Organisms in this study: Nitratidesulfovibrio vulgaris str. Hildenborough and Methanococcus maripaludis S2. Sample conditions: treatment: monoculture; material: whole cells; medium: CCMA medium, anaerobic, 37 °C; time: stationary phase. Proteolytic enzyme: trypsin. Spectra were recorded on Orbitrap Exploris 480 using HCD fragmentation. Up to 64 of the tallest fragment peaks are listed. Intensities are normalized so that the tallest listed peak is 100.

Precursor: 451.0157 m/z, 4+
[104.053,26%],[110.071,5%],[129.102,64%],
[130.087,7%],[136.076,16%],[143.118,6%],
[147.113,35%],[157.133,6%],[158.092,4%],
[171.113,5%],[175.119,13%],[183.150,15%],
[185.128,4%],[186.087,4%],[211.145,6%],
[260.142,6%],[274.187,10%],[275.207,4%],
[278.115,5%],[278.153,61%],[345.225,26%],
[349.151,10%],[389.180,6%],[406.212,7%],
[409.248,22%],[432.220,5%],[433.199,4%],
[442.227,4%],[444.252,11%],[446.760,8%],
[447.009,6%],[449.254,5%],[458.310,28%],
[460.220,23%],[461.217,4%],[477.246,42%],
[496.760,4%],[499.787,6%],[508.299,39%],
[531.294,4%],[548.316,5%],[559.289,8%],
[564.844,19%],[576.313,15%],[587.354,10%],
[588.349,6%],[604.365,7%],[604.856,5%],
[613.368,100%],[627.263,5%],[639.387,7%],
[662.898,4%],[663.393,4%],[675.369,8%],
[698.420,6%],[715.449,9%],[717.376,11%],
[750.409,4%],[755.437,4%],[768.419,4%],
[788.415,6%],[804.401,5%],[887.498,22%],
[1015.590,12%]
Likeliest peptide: KYNAVPLKGDKELAVR - almost certain
Mods: none
Calculated mass: 1800.0258 Da
Share of listed intensity explained: 67%
Bond coverage: 13 of 15
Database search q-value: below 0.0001
Source protein: tRNA (guanine(26)-N(2))-dimethyltransferase (trm1, P0CW65)
Position in protein: 175-190
Protein's organism: Methanococcus maripaludis
Precursor neutral mass: 1800.034 Da
Residues the ladder does not order: K1-Y2, G9-D10
Fragment annotation: imm. Y (136.076), internal AV-CO (143.118), internal LA-CO (157.133), y1-NH3+ (158.092), internal AV (171.113), y1+ (175.119), internal PL-CO (183.150), internal LA (185.128), internal NA (186.087), internal PL (211.145), y2+ (274.187), internal YN (278.115), y3+ (345.225), internal YNA (349.151), b3-NH3+ (389.180), b3+ (406.212), y11+++ (409.248), y8++ (444.252), prec-NH3++++ (446.760), prec-NH3++++ iso1 (447.009), a4+ (449.254), y4+ (458.310), b4-NH3+ (460.220), b4+ (477.246), y9-NH3++ (499.787), y9++ (508.299), a5+ (548.316), b5-NH3+ (559.289), y10++ (564.844), b5+ (576.313), y5+ (587.354), y11-H2O++ (604.365), y11-NH3++ (604.856), y11++ (613.368), internal PLKGDK (639.387), y12++ (662.898), y12++ iso1 (663.393), y13++ (698.420), y6+ (715.449), y14++ (755.437), y8+ (887.498), y9+ (1015.590)